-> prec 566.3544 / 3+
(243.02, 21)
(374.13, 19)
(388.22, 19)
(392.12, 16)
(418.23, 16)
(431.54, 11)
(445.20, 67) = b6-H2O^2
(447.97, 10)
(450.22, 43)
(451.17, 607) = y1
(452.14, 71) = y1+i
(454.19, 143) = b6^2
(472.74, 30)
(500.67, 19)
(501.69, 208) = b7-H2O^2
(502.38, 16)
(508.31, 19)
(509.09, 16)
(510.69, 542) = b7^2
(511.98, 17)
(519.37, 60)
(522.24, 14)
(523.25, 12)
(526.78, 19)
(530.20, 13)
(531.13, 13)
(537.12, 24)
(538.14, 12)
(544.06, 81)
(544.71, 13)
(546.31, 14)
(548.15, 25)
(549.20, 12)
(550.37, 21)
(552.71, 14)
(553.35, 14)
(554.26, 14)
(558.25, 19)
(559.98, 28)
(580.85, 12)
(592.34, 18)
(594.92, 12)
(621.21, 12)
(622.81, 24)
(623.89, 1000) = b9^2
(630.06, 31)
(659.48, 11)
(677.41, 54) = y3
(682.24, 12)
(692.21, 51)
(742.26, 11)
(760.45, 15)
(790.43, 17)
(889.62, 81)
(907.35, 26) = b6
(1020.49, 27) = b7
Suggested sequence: [iTRAQ8plex]-SPPTGYLLLK[iTRAQ8plex]
Chance of being right: 90%
Modifications: an iTRAQ 8-plex tag on the N-terminus and an iTRAQ 8-plex tag on K10
Elemental formula: C66[13C]14H133N17[15N]2O20
Calculated mass: 1696.0385 Da
Precursor mass error: +1.7 ppm
Matched intensity: 73%
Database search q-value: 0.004
From protein: Large ribosomal subunit protein uL11m (MRPL19, P53875)
Residues: 74-83
Stretches of unproven order: S1-Y6

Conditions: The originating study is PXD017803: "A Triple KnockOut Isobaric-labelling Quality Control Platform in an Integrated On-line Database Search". Derived from Saccharomyces cerevisiae. Enzymatic digestion was performed using trypsin. Precursor fragmentation: CID. Fragments were measured at unit resolution, so match them within 0.5 m/z.